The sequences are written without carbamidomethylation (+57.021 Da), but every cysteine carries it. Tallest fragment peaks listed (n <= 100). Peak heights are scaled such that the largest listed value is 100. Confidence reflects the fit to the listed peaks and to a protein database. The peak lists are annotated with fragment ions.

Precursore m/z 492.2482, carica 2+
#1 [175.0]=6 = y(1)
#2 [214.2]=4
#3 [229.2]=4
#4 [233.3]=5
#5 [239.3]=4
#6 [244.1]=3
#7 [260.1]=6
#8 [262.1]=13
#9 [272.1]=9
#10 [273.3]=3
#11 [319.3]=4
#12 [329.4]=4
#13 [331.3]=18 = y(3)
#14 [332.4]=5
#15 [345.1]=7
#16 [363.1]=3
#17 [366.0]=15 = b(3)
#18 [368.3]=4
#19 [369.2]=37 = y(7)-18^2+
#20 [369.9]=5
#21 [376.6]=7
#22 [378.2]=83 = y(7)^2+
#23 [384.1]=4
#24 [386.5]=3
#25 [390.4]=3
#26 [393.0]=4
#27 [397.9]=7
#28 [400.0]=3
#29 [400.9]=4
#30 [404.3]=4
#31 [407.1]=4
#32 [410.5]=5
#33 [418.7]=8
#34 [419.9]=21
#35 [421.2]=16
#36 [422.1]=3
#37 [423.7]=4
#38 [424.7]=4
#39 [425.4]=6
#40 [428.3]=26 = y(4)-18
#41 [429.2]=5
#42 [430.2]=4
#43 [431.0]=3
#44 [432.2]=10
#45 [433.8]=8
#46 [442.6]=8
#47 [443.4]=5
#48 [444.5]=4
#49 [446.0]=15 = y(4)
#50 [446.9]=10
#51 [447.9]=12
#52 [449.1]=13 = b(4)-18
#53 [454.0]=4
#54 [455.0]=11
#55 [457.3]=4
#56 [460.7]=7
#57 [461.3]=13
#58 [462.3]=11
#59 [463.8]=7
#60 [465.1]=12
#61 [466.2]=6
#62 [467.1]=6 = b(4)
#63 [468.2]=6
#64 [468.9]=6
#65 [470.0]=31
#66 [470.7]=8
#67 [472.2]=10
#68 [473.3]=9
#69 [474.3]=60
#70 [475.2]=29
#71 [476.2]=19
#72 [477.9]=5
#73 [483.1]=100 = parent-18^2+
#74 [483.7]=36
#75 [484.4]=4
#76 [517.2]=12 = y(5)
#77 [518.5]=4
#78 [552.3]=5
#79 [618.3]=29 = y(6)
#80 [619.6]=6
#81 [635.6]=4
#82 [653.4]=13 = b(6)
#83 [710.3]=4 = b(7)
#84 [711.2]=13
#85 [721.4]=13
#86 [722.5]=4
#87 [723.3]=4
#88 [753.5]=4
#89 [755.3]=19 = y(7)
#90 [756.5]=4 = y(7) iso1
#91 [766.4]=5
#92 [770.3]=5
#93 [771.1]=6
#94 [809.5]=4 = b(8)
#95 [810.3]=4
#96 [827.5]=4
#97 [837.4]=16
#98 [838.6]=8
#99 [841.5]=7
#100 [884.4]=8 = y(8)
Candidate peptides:
* VEHTADGVR 99%
PTMs: none; Formula: C40H66N14O15; Theoretical neutral mass: 982.4832 Da; Precursor error: -1.4 ppm; Protein's organism: Myxococcus xanthus; Measured neutral mass: 982.482 Da

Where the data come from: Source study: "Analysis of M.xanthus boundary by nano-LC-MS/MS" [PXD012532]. The sample derives from Myxococcus xanthus DK 1622. Enzyme: trypsin. Fragmentation: CID; instrument: LTQ Orbitrap Velos. Fragments were measured at unit resolution, so match them within 0.5 m/z.